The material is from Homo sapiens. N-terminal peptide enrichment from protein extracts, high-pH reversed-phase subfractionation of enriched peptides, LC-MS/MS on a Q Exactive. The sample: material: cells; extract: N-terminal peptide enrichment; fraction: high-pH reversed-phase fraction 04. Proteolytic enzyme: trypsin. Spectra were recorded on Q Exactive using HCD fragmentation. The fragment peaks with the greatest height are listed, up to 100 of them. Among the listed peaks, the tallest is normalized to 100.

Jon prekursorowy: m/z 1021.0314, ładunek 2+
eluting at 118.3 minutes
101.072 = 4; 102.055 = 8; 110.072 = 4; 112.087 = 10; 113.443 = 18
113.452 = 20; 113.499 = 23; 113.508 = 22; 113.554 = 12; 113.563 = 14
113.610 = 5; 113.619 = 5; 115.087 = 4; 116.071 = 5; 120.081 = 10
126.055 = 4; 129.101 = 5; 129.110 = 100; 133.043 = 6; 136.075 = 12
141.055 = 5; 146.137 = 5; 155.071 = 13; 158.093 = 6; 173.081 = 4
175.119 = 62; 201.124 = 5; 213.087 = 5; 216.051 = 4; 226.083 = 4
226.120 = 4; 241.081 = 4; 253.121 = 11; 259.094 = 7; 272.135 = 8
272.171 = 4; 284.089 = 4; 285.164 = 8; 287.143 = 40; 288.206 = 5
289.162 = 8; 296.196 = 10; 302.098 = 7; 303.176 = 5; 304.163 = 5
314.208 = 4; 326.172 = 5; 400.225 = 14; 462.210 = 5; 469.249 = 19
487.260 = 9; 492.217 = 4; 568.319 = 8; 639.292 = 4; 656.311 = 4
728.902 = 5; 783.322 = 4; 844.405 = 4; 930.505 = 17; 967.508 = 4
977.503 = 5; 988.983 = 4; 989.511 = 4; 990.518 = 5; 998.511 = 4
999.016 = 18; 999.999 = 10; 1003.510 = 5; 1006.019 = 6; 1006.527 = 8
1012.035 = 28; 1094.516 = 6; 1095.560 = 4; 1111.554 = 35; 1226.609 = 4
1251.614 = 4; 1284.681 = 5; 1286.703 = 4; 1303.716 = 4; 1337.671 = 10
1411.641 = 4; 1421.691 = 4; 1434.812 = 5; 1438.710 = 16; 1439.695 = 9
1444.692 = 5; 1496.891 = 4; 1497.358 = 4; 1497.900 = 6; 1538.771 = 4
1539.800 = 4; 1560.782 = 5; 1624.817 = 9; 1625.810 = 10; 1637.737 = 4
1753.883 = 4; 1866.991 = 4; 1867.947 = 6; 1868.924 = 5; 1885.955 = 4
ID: [Acetyl]-MLLSVTSRPGISTFGYNR
Confidence in the match: 99%
Molecular formula: C90H145N25O27S; Calculated mass: 2040.0462 Da; Intensity explained: 40%; Backbone bonds with an ion: 9 of 17; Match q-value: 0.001; Source protein: RNA-binding motif, single-stranded-interacting protein 2 (RBMS2, Q15434); Position in protein: 1-18; Taxon: Homo sapiens; Measured neutral mass: 2040.048 Da
Assigned peaks: 175.119 [y1 +R]; 289.162 [y2 +N]; 656.311 [y5 +FGY]; 844.405 [y7 +ST]; 1111.554 [y10 +PGI]; 287.143 [b2 +[Acetyl]-ML]; 400.225 [b3 +L]; 487.260 [b4 +S]; 930.505 [b8]; 1284.681 [b12]; 158.093 [y1-NH3]; 272.135 [y2-NH3]; 492.217 [y4-NH3]; 639.292 [y5-NH3]; 1094.516 [y10-NH3]; 1337.671 [y12-NH3]; 1438.710 [y13-NH3]; 1624.817 [y15-NH3]; 469.249 [b4-H2O]; 568.319 [b5-H2O]; 1012.035 [precursor-H2O++]; 296.196 [LLS-H2O internal]; 314.208 [LLS internal]; 112.087 [immonium R-NH3]; 120.081 [immonium F]; 136.075 [immonium Y]; 1625.810 [y15-NH3 iso1]